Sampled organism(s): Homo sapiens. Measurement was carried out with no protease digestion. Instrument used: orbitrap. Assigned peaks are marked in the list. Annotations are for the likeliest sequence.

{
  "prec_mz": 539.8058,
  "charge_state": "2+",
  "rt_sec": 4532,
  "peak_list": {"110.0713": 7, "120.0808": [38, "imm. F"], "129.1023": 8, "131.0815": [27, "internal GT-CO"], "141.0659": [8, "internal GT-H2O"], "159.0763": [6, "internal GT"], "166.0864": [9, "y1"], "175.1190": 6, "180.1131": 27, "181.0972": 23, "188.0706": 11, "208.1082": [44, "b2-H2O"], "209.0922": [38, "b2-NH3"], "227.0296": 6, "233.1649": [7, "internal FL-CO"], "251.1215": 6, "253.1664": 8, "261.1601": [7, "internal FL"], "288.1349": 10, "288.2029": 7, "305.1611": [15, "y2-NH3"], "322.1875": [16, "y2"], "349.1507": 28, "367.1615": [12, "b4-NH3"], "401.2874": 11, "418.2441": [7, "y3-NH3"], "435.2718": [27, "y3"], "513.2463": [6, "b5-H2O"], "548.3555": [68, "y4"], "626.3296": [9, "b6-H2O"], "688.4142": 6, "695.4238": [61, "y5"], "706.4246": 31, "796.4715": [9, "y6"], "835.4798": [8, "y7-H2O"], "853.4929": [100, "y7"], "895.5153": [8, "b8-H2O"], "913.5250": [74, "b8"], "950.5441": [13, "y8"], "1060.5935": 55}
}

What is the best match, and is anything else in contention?
- QPGTFLLRF (confidence 0.99)